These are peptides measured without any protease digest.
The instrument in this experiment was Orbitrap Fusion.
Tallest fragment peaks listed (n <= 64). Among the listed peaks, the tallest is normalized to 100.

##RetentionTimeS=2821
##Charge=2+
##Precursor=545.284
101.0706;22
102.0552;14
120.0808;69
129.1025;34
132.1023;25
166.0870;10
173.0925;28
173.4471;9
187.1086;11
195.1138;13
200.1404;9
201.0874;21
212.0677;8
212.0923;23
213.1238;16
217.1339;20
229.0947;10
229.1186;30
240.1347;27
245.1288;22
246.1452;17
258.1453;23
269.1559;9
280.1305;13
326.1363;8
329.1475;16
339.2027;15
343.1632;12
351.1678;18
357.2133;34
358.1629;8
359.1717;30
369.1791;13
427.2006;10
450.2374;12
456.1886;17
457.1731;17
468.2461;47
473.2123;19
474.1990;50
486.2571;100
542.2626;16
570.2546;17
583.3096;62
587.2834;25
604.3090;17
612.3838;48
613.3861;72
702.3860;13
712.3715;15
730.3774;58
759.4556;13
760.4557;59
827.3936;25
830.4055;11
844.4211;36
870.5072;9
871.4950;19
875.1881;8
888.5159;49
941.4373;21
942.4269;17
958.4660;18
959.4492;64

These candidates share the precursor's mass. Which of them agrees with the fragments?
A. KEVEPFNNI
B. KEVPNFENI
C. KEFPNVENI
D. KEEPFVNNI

Select A (KEVEPFNNI). Matched b and y ions by option: 10 for A, 6 for B, 5 for C and 6 for D.

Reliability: secure
What each peak is: [(132.1023, "y1"), (246.1452, "y2"), (604.3090, "y5"), (258.1453, "b2"), (357.2133, "b3"), (486.2571, "b4"), (583.3096, "b5"), (730.3774, "b6"), (844.4211, "b7"), (958.4660, "b8"), (229.1186, "y2-NH3"), (343.1632, "y3-NH3"), (587.2834, "y5-NH3"), (240.1347, "b2-H2O"), (339.2027, "b3-H2O"), (468.2461, "b4-H2O"), (712.3715, "b6-H2O"), (827.3936, "b7-NH3"), (941.4373, "b8-NH3"), (702.3860, "a6"), (217.1339, "internal-PF-CO"), (229.0947, "internal-NN"), (245.1288, "internal-PF"), (358.1629, "internal-EVE"), (359.1717, "internal-PFN"), (473.2123, "internal-PFNN"), (102.0552, "immonium E"), (120.0808, "immonium F")]